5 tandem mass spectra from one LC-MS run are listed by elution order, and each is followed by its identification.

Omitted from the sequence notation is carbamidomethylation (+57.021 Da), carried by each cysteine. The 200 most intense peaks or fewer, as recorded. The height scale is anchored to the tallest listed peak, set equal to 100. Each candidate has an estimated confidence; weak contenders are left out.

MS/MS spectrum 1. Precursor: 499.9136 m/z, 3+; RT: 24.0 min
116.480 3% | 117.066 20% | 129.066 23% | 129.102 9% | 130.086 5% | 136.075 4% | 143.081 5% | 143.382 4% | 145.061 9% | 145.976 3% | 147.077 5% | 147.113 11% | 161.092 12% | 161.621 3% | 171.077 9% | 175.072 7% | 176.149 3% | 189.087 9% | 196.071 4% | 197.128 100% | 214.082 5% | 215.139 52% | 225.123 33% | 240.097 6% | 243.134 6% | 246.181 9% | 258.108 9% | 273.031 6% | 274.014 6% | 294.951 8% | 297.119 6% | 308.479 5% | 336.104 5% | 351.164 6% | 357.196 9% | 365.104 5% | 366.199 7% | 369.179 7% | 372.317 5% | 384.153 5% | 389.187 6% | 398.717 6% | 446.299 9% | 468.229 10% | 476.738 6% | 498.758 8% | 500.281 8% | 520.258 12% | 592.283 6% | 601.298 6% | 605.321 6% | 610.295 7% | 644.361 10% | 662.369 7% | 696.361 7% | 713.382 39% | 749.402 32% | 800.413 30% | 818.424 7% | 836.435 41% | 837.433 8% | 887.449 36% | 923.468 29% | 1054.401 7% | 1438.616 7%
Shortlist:
* EIGSSTSSSSETVVK: 99%
Fragment annotation: {"129.102": "y1-18", "130.086": "y1-17", "147.113": "y1", "215.139": "a2", "225.123": "b2-18", "243.134": "b2", "246.181": "y2", "366.199": "y7-18(2+)", "369.179": "b4-18", "446.299": "y4", "644.361": "y6-18", "662.369": "y6", "749.402": "y7", "818.424": "y8-18", "836.435": "y8", "837.433": "y8 M+1", "923.468": "y9"}

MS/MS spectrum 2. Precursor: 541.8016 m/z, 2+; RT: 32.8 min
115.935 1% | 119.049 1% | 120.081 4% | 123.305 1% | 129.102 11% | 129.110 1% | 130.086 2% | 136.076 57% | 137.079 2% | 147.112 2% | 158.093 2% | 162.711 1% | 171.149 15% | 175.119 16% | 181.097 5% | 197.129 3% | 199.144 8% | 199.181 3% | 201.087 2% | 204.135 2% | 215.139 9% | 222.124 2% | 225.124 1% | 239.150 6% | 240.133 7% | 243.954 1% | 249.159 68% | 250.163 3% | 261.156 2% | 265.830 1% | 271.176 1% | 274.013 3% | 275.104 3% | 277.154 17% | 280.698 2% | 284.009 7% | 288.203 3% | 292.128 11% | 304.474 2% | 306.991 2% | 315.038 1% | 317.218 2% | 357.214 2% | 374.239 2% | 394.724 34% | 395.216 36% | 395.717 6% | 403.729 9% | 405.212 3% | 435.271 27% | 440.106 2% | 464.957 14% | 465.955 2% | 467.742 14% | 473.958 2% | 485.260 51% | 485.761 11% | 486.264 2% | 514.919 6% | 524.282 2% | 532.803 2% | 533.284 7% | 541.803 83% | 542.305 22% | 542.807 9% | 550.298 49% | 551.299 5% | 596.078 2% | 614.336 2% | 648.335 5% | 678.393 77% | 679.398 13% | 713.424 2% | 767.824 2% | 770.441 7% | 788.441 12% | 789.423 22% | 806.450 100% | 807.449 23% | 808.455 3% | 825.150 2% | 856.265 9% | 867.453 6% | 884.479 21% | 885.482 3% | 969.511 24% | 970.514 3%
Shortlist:
* LYQKDFLR: 99%
Fragment annotation: {"120.081": "Imm-F", "136.076": "Imm-Y", "137.079": "Imm-Y M+1", "158.093": "y1-17", "175.119": "y1", "249.159": "a2", "250.163": "a2 M+1", "271.176": "y2-17", "277.154": "b2", "288.203": "y2", "292.128": "int(YQ)", "394.724": "y6-18(2+)", "395.216": "y6-17(2+)", "395.717": "y6-17(2+) M+1", "403.729": "y6(2+)", "405.212": "b3", "435.271": "y3", "485.260": "y7(2+)", "485.761": "y7(2+) M+1", "486.264": "y7(2+) M+2", "533.284": "parent-17(2+)", "541.803": "parent(2+)", "542.305": "parent(2+) M+1", "542.807": "parent(2+) M+2", "550.298": "y4", "551.299": "y4 M+1", "648.335": "b5", "678.393": "y5", "679.398": "y5 M+1", "788.441": "y6-18", "789.423": "y6-17", "806.450": "y6", "807.449": "y6 M+1", "808.455": "y6 M+2", "969.511": "y7", "970.514": "y7 M+1"}

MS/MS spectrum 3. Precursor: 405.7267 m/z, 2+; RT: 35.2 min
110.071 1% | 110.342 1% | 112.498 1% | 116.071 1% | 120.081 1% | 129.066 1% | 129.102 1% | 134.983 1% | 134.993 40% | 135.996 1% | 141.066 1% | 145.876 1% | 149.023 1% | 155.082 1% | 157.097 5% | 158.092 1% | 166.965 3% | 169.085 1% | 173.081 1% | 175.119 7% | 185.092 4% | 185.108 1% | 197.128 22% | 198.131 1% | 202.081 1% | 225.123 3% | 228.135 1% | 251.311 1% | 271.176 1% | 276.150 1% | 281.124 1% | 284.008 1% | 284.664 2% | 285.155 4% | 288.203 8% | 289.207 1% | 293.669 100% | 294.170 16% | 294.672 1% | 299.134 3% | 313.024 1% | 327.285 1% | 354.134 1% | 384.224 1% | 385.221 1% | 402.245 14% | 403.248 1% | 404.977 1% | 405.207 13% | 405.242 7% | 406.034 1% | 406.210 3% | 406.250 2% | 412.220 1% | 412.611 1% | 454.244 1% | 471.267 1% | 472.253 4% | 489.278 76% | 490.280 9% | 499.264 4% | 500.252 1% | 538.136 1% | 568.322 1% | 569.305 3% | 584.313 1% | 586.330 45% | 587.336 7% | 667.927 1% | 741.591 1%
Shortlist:
* (pyro)-QLPSNLR: 99%
Fragment annotation: {"157.097": "int(PS-28)", "158.092": "y1-17", "175.119": "y1", "185.092": "int(PS)", "197.128": "a2", "198.131": "a2 M+1", "202.081": "int(SN)", "225.123": "b2", "228.135": "int(NL)", "271.176": "y2-17", "281.124": "int(PSN-18)", "284.664": "y5-18(2+)", "285.155": "y5-17(2+)", "288.203": "y2", "289.207": "y2 M+1", "293.669": "y5(2+)", "294.170": "y5(2+) M+1", "294.672": "y5(2+) M+2", "299.134": "int(PSN)", "385.221": "y3-17", "402.245": "y3", "403.248": "y3 M+1", "412.220": "int(LPSN)", "471.267": "y4-18", "472.253": "y4-17", "489.278": "y4", "490.280": "y4 M+1", "568.322": "y5-18", "569.305": "y5-17", "586.330": "y5", "587.336": "y5 M+1"}

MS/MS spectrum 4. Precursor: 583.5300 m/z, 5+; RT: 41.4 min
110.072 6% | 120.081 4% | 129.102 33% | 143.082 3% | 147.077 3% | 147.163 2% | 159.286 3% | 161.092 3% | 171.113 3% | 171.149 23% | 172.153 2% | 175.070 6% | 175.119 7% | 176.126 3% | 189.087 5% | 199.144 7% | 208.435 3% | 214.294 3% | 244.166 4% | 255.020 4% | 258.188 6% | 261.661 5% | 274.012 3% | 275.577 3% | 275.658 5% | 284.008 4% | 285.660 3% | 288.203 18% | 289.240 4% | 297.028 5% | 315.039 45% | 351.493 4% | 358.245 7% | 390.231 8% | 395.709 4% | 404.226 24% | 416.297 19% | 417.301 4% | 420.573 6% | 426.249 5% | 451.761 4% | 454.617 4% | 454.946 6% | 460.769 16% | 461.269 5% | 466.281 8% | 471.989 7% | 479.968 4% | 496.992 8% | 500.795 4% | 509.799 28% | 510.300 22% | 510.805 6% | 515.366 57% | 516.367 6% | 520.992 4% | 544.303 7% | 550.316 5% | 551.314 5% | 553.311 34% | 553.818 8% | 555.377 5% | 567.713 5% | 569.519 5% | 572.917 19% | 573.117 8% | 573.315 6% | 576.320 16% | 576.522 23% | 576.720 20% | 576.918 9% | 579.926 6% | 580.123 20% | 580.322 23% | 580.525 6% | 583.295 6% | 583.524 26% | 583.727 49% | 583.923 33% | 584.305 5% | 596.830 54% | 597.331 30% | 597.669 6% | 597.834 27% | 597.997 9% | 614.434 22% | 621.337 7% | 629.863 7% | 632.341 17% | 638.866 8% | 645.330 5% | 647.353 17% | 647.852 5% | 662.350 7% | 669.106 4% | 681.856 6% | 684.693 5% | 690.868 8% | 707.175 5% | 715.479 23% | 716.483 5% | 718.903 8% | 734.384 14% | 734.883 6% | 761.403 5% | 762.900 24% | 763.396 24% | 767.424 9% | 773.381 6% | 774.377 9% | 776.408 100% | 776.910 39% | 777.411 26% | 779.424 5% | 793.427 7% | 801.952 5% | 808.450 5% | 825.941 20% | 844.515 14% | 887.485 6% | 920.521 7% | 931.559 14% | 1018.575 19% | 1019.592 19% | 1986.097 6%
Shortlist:
* KLNGHSGLIVKEIGSSTSSSSETVVKLR: 90%
Fragment annotation: {"110.072": "Imm-H", "147.077": "int(SS-28)", "161.092": "int(ST-28)", "171.113": "int(GL)", "171.149": "int(VV-28)", "172.153": "int(VV-28) M+1", "175.070": "int(SS)", "175.119": "y1", "189.087": "int(ST)", "199.144": "int(VV)", "258.188": "y4(2+)", "275.658": "b5(2+)", "288.203": "y2", "358.245": "y6(2+)", "395.709": "b8-17(2+)", "404.226": "b8(2+)", "416.297": "y3", "417.301": "y3 M+1", "426.249": "b12(3+)", "451.761": "b9-18(2+)", "460.769": "b9(2+)", "461.269": "b9(2+) M+1", "466.281": "y8(2+)", "500.795": "y9-18(2+)", "509.799": "y9(2+)", "510.300": "y9(2+) M+1", "510.805": "y9(2+) M+2", "515.366": "y4", "516.367": "y4 M+1", "544.303": "y10-18(2+)", "550.316": "b5", "553.311": "y10(2+)", "579.926": "parent-18(5+)", "580.123": "parent-17(5+)", "580.322": "parent-17(5+) M+1", "580.525": "parent-17(5+) M+2", "583.524": "parent(5+)", "583.727": "parent(5+) M+1", "583.923": "parent(5+) M+2", "596.830": "y11(2+)", "597.331": "y11(2+) M+1", "597.834": "y11(2+) M+2", "614.434": "y5", "629.863": "b12-18(2+)", "632.341": "y18(3+)", "638.866": "b12(2+)", "647.353": "y12(2+)", "647.852": "y12(2+) M+1", "681.856": "y13-18(2+)", "690.868": "y13(2+)", "715.479": "y6", "716.483": "y6 M+1", "734.384": "y14(2+)", "734.883": "y14(2+) M+1", "762.900": "y15(2+)", "763.396": "y15(2+) M+1", "801.952": "b16-18(2+)", "844.515": "y7", "920.521": "b9", "931.559": "y8", "1018.575": "y9", "1019.592": "b10"}

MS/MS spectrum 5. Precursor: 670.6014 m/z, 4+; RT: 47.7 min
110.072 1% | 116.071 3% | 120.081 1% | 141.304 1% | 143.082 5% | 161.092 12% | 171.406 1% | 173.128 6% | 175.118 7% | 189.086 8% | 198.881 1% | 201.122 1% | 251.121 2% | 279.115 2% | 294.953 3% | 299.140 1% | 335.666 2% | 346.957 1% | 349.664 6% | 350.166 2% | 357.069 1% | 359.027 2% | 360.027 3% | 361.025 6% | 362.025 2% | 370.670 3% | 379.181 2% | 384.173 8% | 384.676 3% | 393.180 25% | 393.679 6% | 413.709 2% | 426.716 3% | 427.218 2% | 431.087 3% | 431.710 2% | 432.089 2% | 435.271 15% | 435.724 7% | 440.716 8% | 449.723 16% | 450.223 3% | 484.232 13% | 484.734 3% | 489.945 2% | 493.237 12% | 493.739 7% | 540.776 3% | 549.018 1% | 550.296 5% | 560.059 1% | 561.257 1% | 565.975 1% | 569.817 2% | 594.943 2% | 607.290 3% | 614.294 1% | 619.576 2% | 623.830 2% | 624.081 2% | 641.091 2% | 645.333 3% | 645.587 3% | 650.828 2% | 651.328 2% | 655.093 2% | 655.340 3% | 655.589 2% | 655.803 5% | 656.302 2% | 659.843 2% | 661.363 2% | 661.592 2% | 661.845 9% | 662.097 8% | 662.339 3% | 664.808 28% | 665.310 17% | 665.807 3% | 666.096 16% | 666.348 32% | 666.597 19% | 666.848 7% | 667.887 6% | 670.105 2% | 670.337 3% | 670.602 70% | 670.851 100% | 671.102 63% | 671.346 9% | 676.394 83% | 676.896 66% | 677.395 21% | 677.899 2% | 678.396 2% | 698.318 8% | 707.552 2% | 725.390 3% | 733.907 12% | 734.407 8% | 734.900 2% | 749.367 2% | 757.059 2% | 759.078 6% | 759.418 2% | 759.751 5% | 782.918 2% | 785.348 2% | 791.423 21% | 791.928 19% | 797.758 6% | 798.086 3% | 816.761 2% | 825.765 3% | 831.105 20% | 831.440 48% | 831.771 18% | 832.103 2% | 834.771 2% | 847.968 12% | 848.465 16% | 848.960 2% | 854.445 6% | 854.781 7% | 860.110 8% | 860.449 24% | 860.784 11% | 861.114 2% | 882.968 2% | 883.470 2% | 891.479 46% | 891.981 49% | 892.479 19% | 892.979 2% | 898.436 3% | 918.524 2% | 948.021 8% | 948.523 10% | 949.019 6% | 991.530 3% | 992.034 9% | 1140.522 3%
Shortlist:
* TSTDRHSLSLDDIRLYQKDFLR: 99%
Fragment annotation: {"110.072": "Imm-H", "120.081": "Imm-F", "161.092": "a2", "173.128": "int(SL-28)", "175.118": "y1", "189.086": "b2", "201.122": "int(SL)", "349.664": "b6(2+)", "350.166": "b6(2+) M+1", "384.173": "b7-18(2+)", "384.676": "b7-18(2+) M+1", "393.180": "b7(2+)", "393.679": "b7(2+) M+1", "435.271": "y3", "440.716": "b8-18(2+)", "449.723": "b8(2+)", "450.223": "b8(2+) M+1", "484.232": "b9-18(2+)", "484.734": "b9-18(2+) M+1", "493.237": "b9(2+)", "493.739": "b9(2+) M+1", "540.776": "b10-18(2+)", "550.296": "y4", "561.257": "b5", "607.290": "b11(2+)", "655.803": "b12-18(2+)", "656.302": "b12-18(2+) M+1", "661.363": "y16(3+)", "664.808": "b12(2+)", "665.310": "b12(2+) M+1", "665.807": "b12(2+) M+2", "666.096": "parent-18(4+)", "666.348": "parent-17(4+)", "666.597": "parent-17(4+) M+1", "666.848": "parent-17(4+) M+2", "667.887": "y10-17(2+)", "670.602": "parent(4+)", "670.851": "parent(4+) M+1", "671.102": "parent(4+) M+2", "676.394": "y10(2+)", "676.896": "y10(2+) M+1", "677.395": "y10(2+) M+2", "677.899": "y10(2+) M+3", "698.318": "b6", "725.390": "y11-17(2+)", "733.907": "y11(2+)", "734.407": "y11(2+) M+1", "759.078": "y18(3+)", "759.418": "y18(3+) M+1", "759.751": "y18(3+) M+2", "782.918": "y12-17(2+)", "785.348": "b7", "791.423": "y12(2+)", "791.928": "y12(2+) M+1", "831.105": "y20(3+)", "831.440": "y20(3+) M+1", "831.771": "y20(3+) M+2", "832.103": "y20(3+) M+3", "847.968": "y13(2+)", "848.465": "y13(2+) M+1", "848.960": "y13(2+) M+2", "860.110": "y21(3+)", "860.449": "y21(3+) M+1", "860.784": "y21(3+) M+2", "861.114": "y21(3+) M+3", "882.968": "y14-17(2+)", "883.470": "y14-17(2+) M+1", "891.479": "y14(2+)", "891.981": "y14(2+) M+1", "892.479": "y14(2+) M+2", "892.979": "y14(2+) M+3", "898.436": "b8", "948.021": "y15(2+)", "948.523": "y15(2+) M+1", "949.019": "y15(2+) M+2", "991.530": "y16(2+)"}

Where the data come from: This one is from Homo sapiens. The protease here was trypsin. Fragmentation: HCD.